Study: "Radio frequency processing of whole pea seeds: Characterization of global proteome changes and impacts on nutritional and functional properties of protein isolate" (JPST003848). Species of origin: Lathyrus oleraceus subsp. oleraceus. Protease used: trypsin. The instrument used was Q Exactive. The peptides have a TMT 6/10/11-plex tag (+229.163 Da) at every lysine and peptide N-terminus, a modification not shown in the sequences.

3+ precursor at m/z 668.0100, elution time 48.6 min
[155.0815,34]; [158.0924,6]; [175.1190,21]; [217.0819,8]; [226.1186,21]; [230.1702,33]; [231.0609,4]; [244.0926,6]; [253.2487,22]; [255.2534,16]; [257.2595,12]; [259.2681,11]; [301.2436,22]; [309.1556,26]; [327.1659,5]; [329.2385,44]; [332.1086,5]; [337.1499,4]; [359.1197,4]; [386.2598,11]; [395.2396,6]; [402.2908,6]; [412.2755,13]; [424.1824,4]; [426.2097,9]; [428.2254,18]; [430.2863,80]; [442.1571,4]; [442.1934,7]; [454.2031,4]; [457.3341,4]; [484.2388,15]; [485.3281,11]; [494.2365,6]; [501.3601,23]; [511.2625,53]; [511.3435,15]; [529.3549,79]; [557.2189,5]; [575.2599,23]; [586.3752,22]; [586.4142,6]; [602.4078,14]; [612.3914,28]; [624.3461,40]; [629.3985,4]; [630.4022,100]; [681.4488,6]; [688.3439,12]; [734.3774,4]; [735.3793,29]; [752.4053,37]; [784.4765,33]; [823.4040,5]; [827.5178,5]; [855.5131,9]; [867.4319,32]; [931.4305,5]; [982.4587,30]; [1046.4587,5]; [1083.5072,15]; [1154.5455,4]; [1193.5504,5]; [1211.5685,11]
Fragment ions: 155.0815 [internal PG]; 158.0924 [y1-NH3+]; 175.1190 [y1+]; 217.0819 [internal TD]; 226.1186 [internal PGA]; 230.1702 [cleaved tag]; 231.0609 [internal DD]; 244.0926 [internal DQ]; 301.2436 [a1+]; 327.1659 [internal TPGA]; 329.2385 [b1+]; 332.1086 [internal TDD]; 359.1197 [internal DDQ]; 402.2908 [a2+]; 412.2755 [b2-H2O+]; 428.2254 [y4+]; 430.2863 [b2+]; 442.1934 [internal PGATD]; 501.3601 [a3+]; 511.2625 [y5-CH4SO+]; 511.3435 [b3-H2O+]; 529.3549 [b3+]; 557.2189 [internal PGATDD]; 575.2599 [y5+]; 602.4078 [a4+]; 612.3914 [b4-H2O+]; 624.3461 [y6-CH4SO+]; 630.4022 [b4+]; 688.3439 [y6+]; 752.4053 [y7-CH4SO+]; 784.4765 [b6+]; 827.5178 [a7+]; 855.5131 [b7+]; 867.4319 [y8-CH4SO+]; 931.4305 [y8+]; 982.4587 [y9-CH4SO+]; 1046.4587 [y9+]; 1083.5072 [y10-CH4SO+]; 1154.5455 [y11-CH4SO+]; 1211.5685 [y12-CH4SO+]
Sequence: VTVTPGATDDQIM(ox)D(-h2o)GVR
ID confidence: strong, 85%
Other candidates: nothing close
Modified residues: oxidation on M13 and dehydration on D14 | Elemental formula: C81[13C]4H141N22[15N]O30S | Precursor mass error: +2.1 ppm | Share of listed intensity explained: 79% | Cleavages seen: 12 of 16 | Measured neutral mass: 2001.008 Da | Stretches of unproven order: P5-G6, D10-Q11, D14-V16